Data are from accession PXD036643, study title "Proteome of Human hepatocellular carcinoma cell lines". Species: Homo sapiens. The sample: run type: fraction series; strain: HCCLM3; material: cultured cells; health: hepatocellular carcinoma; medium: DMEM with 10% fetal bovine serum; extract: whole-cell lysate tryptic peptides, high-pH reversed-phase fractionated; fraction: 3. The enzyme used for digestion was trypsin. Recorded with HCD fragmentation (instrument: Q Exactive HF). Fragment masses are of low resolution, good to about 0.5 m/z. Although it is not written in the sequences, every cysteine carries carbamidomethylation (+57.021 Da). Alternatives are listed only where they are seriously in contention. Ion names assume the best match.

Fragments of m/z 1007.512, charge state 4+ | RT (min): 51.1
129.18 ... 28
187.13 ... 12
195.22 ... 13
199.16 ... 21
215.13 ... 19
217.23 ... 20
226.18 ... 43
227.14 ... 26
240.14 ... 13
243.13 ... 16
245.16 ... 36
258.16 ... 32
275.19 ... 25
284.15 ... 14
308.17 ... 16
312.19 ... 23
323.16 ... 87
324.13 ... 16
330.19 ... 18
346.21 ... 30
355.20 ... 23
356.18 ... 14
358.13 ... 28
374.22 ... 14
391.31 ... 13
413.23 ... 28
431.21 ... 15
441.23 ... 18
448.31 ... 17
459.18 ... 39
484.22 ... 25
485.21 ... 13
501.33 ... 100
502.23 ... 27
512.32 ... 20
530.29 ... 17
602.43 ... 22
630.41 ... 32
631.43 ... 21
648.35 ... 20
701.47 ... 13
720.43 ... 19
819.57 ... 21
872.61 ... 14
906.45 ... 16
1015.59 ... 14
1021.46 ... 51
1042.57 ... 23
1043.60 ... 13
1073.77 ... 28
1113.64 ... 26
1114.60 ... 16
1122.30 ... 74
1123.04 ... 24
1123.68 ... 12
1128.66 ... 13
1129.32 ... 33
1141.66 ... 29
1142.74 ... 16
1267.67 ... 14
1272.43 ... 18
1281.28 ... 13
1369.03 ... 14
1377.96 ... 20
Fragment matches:
275.19,y2 +QK
501.33,y4 +PE
648.35,y5 +F
906.45,y7 +EE
1021.46,y8 +D
1073.77,y18^2
1122.30,y19^2 +P
1377.96,y24^2
215.13,b2 +LT
330.19,b3 +D
459.18,b4 +E
258.16,y2-NH3
484.22,y4-NH3
630.41,y5-H2O
312.19,b3-H2O
441.23,b4-H2O
1141.66,b11-H2O
187.13,a2
431.21,a4
502.23,y4 iso1
1142.74,b11-H2O iso1
Candidate: LTDELAPPKPPLPEGEVPPPRPPPPEEKDEEFPEQK at M+1 (toss-up)
Neutral mass: 4026.019 Da (M+1 peak)